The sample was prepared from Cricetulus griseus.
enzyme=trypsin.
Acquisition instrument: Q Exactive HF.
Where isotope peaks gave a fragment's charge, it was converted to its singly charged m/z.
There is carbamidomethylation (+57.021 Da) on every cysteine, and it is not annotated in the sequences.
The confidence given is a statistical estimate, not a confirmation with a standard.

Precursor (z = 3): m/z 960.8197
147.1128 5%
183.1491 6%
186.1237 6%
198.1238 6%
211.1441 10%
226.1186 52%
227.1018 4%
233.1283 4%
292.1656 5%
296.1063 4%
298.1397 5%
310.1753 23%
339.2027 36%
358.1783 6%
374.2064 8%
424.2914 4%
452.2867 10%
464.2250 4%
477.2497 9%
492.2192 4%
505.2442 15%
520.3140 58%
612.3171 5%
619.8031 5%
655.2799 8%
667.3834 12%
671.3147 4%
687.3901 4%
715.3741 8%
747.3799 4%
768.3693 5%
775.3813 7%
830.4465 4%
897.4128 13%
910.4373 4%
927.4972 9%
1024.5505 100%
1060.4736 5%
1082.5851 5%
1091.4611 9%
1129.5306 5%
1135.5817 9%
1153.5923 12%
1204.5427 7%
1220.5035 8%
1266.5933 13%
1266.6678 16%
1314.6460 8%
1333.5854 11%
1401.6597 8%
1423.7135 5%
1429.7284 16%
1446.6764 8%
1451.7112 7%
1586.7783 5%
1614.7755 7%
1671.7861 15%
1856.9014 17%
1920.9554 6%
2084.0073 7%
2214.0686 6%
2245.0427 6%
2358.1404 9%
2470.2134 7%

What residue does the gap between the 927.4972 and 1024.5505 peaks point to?
The separation is 97.0533, consistent with proline (P) at residue mass 97.0528.

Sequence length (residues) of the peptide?
The peptide has 24 residues.

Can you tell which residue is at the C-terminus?
K = lysine.

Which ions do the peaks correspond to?
y8 (1024.5505) | y4 (520.3140) | PQ internal (226.1186) | PQI internal (339.2027) | y2 (310.1753) | b16 (1856.9014) | y10 (1266.6678) | y11 (1429.7284) | PPYF internal (505.2442) | y5 (667.3834) | y9 (1153.5923) | PQII internal (452.2867) | PL internal (211.1441) | y9-H2O (1135.5817) | y7 (927.4972) | PLY internal (374.2064) | b12 (1314.6460) | y11(2+) (715.3741) | PEAGHY internal (655.2799) | y17 (2084.0073) | b13 (1451.7112) | y20 (2470.2134) | PQIICY internal (775.3813) | b14 (1614.7755) | PPY internal (358.1783) | PL-CO internal (183.1491) | b19 (2214.0686) | PQ-CO internal (198.1238) | b2 (186.1237) | y16 (1920.9554) | a14 (1586.7783) | a13 (1423.7135) | PEA internal (298.1397) | PQIIC internal (612.3171) | y2-H2O (292.1656) | y1 (147.1128) | PEAGH internal (492.2192) | y6 (830.4465) | PE internal (227.1018)

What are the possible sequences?
GKPQIICYPEAGHYIEPPYFPLYK (0.99)

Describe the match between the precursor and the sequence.
Error +0.6 ppm vs. calculated m/z 960.8192.

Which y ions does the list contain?
y1, y2, y4, y5, y6, y7, y8, y9, y10, y11, y16, y17 and y20.